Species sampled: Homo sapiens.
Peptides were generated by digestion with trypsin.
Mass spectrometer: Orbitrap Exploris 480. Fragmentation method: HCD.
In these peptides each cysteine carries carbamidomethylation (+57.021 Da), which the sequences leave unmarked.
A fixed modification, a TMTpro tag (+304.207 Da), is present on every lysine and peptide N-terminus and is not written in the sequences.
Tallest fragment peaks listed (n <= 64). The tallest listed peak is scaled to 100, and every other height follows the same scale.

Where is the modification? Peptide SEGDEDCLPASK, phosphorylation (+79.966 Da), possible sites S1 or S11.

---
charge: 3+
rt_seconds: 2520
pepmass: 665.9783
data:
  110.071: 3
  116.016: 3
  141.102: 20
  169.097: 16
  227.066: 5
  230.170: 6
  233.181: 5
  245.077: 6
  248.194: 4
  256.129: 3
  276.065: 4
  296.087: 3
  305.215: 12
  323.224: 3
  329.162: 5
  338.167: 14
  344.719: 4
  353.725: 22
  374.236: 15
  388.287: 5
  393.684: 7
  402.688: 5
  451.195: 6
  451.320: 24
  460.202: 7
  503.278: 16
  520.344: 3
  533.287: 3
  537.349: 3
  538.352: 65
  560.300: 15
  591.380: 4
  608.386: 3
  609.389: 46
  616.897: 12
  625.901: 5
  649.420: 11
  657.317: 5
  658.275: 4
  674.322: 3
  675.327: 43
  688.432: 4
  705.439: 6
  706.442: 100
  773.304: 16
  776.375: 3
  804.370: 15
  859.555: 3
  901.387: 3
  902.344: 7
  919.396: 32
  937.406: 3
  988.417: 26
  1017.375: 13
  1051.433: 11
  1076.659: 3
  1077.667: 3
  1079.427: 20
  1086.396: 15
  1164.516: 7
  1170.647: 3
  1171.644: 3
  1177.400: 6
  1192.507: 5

Ion(s) y2 at 538.352, y3 at 609.389 and y4 at 706.442: match for S1, no match for S11. Site assignment: S1 (S[Phospho]EGDEDCLPASK).

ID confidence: firm
Assigned peaks: int(PA-CO) = 141.102 | int(PA) = 169.097 | int(DE-H2O) = 227.066 | int(DE) = 245.077 | int(PAS) = 256.129 | int(DC) = 276.065 | cleaved tag = 305.215 | y4-H2O++ = 344.719 | y4++ = 353.725 | y1 = 451.320 | b2-H3PO4 = 503.278 | y2-H2O = 520.344 | y2 = 538.352 | b3-H3PO4 = 560.300 | y3-H2O = 591.380 | y3 = 609.389 | b3 = 658.275 | b4-H3PO4 = 675.327 | y4-H2O = 688.432 | y4 = 706.442 | b4 = 773.304 | b5-H3PO4 = 804.370 | b5 = 902.344 | b6-H3PO4 = 919.396 | b6 = 1017.375 | b7-H3PO4 = 1079.427 | b7 = 1177.400 | b8-H3PO4 = 1192.507